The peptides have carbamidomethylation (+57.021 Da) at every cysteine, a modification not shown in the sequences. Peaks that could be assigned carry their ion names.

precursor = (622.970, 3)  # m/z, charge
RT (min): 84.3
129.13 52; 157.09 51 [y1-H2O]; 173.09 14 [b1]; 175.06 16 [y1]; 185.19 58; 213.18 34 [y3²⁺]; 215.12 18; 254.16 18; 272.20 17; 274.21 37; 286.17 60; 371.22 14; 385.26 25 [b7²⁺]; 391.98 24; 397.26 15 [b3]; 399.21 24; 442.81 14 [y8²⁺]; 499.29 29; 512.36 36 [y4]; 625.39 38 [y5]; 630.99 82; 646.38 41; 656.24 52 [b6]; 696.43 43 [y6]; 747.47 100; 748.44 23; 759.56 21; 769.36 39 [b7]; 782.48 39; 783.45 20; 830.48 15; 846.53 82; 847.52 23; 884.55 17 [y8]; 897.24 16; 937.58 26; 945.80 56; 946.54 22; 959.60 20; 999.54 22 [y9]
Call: [Carbamyl]-EHSMGAIVDGMALSHLR
Chance of being right: 60%
Runners-up: -
Neutral mass: 1865.888 Da

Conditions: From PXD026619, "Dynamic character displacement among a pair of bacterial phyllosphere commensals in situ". Species in the dataset: Rhizobium sp. Leaf68 and Sphingomonas sp. Leaf257. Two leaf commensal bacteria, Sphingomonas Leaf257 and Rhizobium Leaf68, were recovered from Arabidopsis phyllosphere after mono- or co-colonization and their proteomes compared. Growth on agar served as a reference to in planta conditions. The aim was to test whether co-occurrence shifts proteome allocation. The protease used was trypsin. Acquisition details: instrument Orbitrap Fusion, fragmentation HCD. Fragment tolerance: 0.5 m/z.